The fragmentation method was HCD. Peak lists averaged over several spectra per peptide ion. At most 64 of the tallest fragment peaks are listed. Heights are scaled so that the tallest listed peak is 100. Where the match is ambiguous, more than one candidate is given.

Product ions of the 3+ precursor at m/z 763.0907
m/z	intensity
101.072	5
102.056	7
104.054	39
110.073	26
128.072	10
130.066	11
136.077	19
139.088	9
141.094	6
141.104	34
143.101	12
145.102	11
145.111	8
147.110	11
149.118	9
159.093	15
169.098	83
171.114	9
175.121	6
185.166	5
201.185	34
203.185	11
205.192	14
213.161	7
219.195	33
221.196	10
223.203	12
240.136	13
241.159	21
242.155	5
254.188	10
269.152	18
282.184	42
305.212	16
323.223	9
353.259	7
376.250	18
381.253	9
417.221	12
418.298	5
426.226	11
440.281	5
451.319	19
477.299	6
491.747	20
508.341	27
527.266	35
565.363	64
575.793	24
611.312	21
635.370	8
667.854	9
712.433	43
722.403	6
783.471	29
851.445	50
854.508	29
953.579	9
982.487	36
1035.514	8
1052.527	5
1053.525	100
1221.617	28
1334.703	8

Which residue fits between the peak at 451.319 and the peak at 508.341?
A gap of 57.022 fits glycine (G), residue mass 57.021.

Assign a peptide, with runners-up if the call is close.
* (+304.21)-ATGTSEMAPALVAAFGGK(+304.21) (0.99)

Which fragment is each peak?
Imm-E at 102.056, Imm-M at 104.054, int AP-CO at 141.104, int AP at 169.098, int VA at 171.114, int LV-CO at 185.166, int LV at 213.161, int APA at 240.136, int VAA at 242.155, int PAL at 282.184, cleaved tag at 305.212, b1 at 376.250, int PALV at 381.253, y1 at 451.319, b2 at 477.299, y2 at 508.341, y3 at 565.363, b4 at 635.370, y4 at 712.433, b5 at 722.403, y5 at 783.471, b6 at 851.445, y6 at 854.508, y7 at 953.579, b7 at 982.487, b8-H2O at 1035.514, b8 at 1053.525, b10 at 1221.617, b11 at 1334.703

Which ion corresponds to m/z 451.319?
Peak m/z 451.319 -> y1: the last residue (K), charge 1+.

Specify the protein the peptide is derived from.
PTS system glucose-specific EIICB component (ptsG, P69786), residues 395 to 412.